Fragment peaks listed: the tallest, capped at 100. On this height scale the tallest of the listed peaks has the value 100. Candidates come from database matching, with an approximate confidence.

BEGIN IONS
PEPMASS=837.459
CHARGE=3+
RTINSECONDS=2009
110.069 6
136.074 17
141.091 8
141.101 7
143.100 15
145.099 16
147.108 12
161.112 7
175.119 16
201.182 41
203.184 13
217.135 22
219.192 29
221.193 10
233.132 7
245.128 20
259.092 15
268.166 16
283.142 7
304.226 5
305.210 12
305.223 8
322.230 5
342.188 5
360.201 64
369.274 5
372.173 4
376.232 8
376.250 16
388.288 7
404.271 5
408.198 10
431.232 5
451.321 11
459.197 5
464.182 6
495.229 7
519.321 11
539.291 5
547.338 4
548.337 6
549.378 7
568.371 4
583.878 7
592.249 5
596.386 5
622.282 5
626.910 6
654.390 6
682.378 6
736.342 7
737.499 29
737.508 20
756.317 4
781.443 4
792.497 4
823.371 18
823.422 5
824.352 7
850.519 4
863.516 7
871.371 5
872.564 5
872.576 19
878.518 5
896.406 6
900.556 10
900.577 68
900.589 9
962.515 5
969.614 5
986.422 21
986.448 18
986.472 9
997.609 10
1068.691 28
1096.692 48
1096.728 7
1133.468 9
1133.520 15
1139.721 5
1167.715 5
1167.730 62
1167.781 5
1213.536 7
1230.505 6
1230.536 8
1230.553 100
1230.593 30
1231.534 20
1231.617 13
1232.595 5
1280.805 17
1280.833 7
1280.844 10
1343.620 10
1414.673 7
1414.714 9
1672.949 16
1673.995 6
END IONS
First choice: (+304.21)-K(+304.21)YPVALPFYSNFDQGR (confidence 0.99)
Modifications: an iTRAQ 8-plex tag on the N-terminus and an iTRAQ 8-plex tag on K1 | Formula: C104[13C]14H176N28[15N]2O30 | Explained intensity: 42% | Bonds covered: 12 of 15 | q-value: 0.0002 | Residues whose order the peaks leave open: P3-V4, F12-D13, Q14-G15
Matched peaks:
136.074  Y immonium
175.119  y1
268.166  internal PVA
305.210  tag ion
342.188  y3-H2O
360.201  y3
622.282  y5
736.342  y6
737.508  b1
823.371  y7
872.576  a2
900.577  b2
986.422  y8
1096.692  b4
1133.520  y9
1167.730  b5
1213.536  y10-NH3
1230.553  y10
1280.805  b6
1343.620  y11
1414.673  y12

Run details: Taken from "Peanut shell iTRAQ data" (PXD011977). Source organism: Arachis hypogaea. The sample: run type: fraction series; material: shell; extract: high-pH reversed-phase peptide fraction; itraq channels: mixed treatment conditions. Digestion enzyme: trypsin. Spectra from TripleTOF 5600.